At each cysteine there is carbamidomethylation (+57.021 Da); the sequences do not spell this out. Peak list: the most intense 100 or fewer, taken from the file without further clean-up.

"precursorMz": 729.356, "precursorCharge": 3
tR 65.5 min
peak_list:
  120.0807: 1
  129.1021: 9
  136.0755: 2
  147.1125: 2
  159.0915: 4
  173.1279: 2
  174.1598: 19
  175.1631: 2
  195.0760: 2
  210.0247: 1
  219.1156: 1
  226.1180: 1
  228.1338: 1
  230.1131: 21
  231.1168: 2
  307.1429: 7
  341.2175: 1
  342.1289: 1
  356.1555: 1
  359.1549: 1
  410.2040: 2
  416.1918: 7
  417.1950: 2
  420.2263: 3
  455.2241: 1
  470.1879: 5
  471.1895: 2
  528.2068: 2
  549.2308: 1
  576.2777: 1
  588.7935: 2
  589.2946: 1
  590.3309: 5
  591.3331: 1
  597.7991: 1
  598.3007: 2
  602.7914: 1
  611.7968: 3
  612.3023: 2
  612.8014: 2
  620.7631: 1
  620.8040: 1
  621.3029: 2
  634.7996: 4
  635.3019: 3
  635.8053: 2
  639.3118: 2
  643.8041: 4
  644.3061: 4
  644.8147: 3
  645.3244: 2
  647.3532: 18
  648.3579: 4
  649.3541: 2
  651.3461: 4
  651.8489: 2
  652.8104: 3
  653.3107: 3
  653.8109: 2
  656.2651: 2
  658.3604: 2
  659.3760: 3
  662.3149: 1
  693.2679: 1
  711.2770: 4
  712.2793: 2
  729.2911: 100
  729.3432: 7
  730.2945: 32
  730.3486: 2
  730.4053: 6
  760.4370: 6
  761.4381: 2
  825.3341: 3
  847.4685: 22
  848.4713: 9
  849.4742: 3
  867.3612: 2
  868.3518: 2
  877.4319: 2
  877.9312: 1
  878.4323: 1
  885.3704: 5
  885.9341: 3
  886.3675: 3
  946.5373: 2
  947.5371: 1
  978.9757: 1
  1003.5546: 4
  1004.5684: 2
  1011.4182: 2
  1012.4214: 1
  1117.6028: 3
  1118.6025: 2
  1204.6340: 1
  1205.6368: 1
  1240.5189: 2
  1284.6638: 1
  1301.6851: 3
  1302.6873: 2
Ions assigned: 147.11 is y1; 307.14 is y2; 420.23 is y3; 590.33 is y5; 647.35 is y6; 760.44 is y7; 847.47 is y8; 946.54 is y9; 1003.55 is y10; 1117.60 is y11; 1204.63 is y12; 1301.69 is y13; 651.35 is y13 2+; 885.93 is y17 2+; 978.98 is y18 2+; 230.11 is b2; 416.19 is b3; 885.37 is b7; 1240.52 is b11; 129.10 is y1-H2O; 1284.66 is y13-NH3; 867.36 is b7-H2O; 868.35 is b7-NH3; 226.12 is int QP; 228.13 is int IGG; 341.22 is int IGGL; 342.13 is int PED; 356.16 is int PSNG; 455.22 is int PSNGV; 470.19 is int PEDQ; 528.21 is int WPED; 159.09 is W immonium; 231.12 is b2 iso1; 417.20 is b3 iso1; 471.19 is int PEDQ iso1; 591.33 is y5 iso1; 648.36 is y6 iso1; 651.85 is y13 2+ iso1; 761.44 is y7 iso1; 848.47 is y8 iso1; 849.47 is y8 iso2; 886.37 is b7 iso1; 947.54 is y9 iso1; 1118.60 is y11 iso1; 1205.64 is y12 iso1; 1302.69 is y13 iso1
Sequence: TQWPEDQPSNGVSIGGLLCK (confidence 0.99)
PTMs: only the fixed ones
Calculated mass: 2185.0474 Da
Matched intensity: 41%
Bonds covered: 14 of 19
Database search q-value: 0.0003
Protein: Secreted beta-glucosidase SUN41 (SUN41, Q59NP5)
Observed mass: 2185.046 Da

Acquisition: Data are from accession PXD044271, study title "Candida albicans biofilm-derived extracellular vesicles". The sample was prepared from Candida albicans. Sample conditions: strain: SC5314; material: biofilm-derived extracellular vesicles; medium: RPMI 1640 with HEPES; time: 48 h biofilm growth. Proteolysis was carried out with trypsin. Mass spectrometer: Q Exactive HF.